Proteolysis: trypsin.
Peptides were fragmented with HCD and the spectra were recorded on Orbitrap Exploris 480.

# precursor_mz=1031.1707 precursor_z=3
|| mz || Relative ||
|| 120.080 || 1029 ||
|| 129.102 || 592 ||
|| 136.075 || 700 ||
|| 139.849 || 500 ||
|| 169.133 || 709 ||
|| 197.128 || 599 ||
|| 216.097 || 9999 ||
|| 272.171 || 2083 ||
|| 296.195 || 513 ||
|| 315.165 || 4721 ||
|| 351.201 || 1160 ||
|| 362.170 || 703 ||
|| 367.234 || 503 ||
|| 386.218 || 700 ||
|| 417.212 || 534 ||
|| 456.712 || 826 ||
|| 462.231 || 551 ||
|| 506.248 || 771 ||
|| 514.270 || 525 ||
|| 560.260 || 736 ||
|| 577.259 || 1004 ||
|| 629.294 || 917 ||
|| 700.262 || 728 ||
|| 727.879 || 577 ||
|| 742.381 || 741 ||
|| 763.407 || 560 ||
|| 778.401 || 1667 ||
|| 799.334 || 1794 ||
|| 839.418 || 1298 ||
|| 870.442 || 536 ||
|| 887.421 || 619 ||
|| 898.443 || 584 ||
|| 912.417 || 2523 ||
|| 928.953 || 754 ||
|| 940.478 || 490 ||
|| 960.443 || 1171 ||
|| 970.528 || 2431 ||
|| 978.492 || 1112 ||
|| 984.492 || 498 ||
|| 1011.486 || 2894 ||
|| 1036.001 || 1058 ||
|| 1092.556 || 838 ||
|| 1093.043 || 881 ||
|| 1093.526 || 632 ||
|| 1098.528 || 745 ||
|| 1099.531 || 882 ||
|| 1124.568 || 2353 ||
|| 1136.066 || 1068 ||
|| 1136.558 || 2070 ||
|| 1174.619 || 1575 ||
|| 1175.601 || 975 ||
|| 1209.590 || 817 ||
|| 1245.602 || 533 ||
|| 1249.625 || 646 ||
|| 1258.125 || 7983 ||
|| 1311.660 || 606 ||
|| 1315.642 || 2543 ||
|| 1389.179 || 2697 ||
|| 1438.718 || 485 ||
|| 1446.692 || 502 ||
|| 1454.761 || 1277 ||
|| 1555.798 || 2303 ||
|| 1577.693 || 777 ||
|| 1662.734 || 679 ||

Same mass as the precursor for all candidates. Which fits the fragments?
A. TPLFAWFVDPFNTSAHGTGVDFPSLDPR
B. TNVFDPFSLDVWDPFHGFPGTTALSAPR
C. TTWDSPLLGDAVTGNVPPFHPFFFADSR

Choice B (TNVFDPFSLDVWDPFHGFPGTTALSAPR).

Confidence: very high
Peak annotations: 272.171: y(2); 970.528: y(10); 1174.619: y(12); 1311.660: y(13); 1555.798: y(15); 778.401: y(15)^2; 928.953: y(17)^2; 978.492: y(18)^2; 1036.001: y(19)^2; 1092.556: y(20)^2; 1136.066: y(21)^2; 1209.590: y(22)^2; 1258.125: y(23)^2; 1315.642: y(24)^2; 1389.179: y(25)^2; 1438.718: y(26)^2; 216.097: b(2); 315.165: b(3); 462.231: b(4); 577.259: b(5); 1249.625: y(23)-NH3^2; 362.170: internal VFD; 120.080: imm. F; 1136.558: y(21)^2 iso1